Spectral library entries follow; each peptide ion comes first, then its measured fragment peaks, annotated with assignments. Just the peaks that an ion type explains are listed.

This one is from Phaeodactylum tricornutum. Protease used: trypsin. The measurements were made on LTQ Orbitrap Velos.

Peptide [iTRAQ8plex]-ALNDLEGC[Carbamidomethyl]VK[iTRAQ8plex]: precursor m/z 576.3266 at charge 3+
102.055	145	immonium E
133.043	120	immonium C(cam)
190.065	31	int. GC[Carbamidomethyl]-CO
201.123	38	int. DL-CO
218.059	106	int. GC[Carbamidomethyl]
229.117	28	int. DL
230.077	76	int. ND
243.134	40	int. LE
275.695	30	y2++
305.209	125	intact tag
343.160	67	int. LND
347.101	28	int. EGC[Carbamidomethyl]
355.710	27	y3++
376.247	344	b1+
451.315	808	y1+
489.331	236	b2+
550.384	351	y2+
603.374	142	b3+
710.416	93	y3+
718.401	999	b4+
767.436	321	y4+
831.483	248	b5+
878.468	50	y5-H2O+
896.478	164	y5+
960.527	162	b6+
1177.572	27	b8+
P(correct): 99%

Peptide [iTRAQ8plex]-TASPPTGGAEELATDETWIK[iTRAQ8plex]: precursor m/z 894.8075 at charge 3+
102.055	66	immonium E
159.092	135	immonium W
201.087	68	int. AE
217.083	43	int. TD
259.093	213	int. EE
305.211	108	intact tag
315.130	59	int. GGAE
328.113	49	int. TDE-H2O
330.128	42	int. AEE
346.124	71	int. TDE
406.260	148	b1+
451.317	948	y1+
477.296	238	b2+
481.242	48	int. PPTGGA
546.317	188	b3-H2O+
564.335	999	b3+
750.480	444	y3+
851.529	269	y4+
859.483	183	b6+
916.500	133	b7+
973.527	181	b8+
980.569	151	y5+
1044.560	285	b9+
1051.031	45	y17-H2O++
1095.598	197	y6+
1173.599	198	b10+
1196.643	358	y7+
1249.676	46	y8-H2O+
1267.681	221	y8+
1302.649	393	b11+
1380.780	55	y9+
1415.719	152	b12+
1486.763	97	b13+
P(correct): 99%

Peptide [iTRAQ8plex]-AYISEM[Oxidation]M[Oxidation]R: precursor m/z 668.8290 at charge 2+
112.087	120	immonium R-NH3
136.075	141	immonium Y
175.119	451	y1+
258.156	102	y2-CH4SO+
305.210	175	intact tag
348.252	104	a1+
376.247	999	b1+
511.315	271	a2+
539.311	506	b2+
621.265	92	y5-CH4SO+
636.832	137	precursor-CH4SO++
652.396	243	b3+
721.415	75	b4-H2O+
739.425	179	b4+
840.472	92	a5+
868.470	175	b5+
P(correct): 99%